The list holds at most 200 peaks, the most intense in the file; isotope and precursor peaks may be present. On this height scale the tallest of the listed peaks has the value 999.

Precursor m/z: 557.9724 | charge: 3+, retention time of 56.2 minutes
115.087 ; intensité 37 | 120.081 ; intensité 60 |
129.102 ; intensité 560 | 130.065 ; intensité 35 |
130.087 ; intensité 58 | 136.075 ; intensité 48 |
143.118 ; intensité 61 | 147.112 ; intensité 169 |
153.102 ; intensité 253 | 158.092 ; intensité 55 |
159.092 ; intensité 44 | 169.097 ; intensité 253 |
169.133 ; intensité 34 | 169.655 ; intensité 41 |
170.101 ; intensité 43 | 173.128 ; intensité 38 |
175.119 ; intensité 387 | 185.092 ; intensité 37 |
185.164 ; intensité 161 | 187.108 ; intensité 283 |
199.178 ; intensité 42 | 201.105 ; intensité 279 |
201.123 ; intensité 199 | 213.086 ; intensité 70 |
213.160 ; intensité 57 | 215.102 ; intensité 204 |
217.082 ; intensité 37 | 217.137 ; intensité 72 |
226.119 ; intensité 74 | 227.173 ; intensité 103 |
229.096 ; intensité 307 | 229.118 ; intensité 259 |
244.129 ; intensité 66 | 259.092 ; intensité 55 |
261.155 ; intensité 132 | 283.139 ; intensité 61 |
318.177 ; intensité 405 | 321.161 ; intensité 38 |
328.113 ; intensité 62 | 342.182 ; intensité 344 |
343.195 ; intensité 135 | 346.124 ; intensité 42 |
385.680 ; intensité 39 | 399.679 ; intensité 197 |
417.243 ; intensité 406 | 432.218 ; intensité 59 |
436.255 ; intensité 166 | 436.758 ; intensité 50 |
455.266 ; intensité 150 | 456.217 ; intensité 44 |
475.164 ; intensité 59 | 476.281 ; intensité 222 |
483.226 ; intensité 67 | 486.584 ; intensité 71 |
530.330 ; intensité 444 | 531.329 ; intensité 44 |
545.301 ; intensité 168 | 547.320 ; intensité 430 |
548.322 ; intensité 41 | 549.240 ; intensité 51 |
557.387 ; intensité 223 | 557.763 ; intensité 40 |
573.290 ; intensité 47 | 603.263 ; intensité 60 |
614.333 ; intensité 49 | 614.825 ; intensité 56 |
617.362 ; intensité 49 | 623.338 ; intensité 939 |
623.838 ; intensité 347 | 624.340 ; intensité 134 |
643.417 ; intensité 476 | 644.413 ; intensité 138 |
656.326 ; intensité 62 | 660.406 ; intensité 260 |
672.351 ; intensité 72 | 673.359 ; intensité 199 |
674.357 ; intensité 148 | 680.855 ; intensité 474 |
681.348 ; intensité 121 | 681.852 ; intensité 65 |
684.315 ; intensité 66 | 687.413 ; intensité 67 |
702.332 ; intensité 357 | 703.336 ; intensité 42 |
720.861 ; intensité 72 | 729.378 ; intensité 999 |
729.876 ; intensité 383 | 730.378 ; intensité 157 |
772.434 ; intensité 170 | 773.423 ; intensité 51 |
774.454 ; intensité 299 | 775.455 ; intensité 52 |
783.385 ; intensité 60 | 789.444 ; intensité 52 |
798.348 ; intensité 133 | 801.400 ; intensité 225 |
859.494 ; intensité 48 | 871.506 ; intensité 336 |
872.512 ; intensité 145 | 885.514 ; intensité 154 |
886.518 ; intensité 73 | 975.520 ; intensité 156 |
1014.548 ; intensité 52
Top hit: VKDTEEVPMILVGNK (confident)
Mass error: +2.4 ppm
Intensity explained: 33%
Bond coverage: 12 of 14
Protein match: small monomeric GTPase (DPMN_121582, A0A9D4GQZ5)
Taxon: Dreissena polymorpha
Observed mass: 1670.895 Da
Order not shown by the fragments: V1-D3
Assigned peaks: y1 +K 147.112, y2 +N 261.155, y3 +G 318.177, y4 +V 417.243, y5 +L 530.330, y6 +I 643.417, y7 +M 774.454, y8 +P 871.506, y8^2+ 436.255, y11^2+ +EEV 614.825, b3 +VKD 343.195, b5 +TE 573.290, b6 +E 702.332, b7 +V 801.400, y1-H2O 129.102, y1-NH3 130.087, y2-NH3 244.129, b6-H2O 684.315, b7-H2O 783.385, int. DTE-H2O 328.113, int. PMI 342.182, int. DTE 346.124, int. PMIL 455.266, int. DTEE 475.164, y8^2+ isotope 436.758, y5 isotope 531.329, b6 isotope 703.336, y7 isotope 775.455, y8 isotope 872.512
Likely also present: VDPDNRWELASTLR/3 at m/z 557.95, with y1 175.119, b2 215.102, y4 476.281, y5 547.320, y6 660.406, y7 789.444, y8 975.520

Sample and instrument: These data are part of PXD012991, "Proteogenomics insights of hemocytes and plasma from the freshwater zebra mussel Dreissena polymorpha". Sample: Dreissena polymorpha. The peptides come from proteins digested with trypsin. Instrument of acquisition: Q Exactive.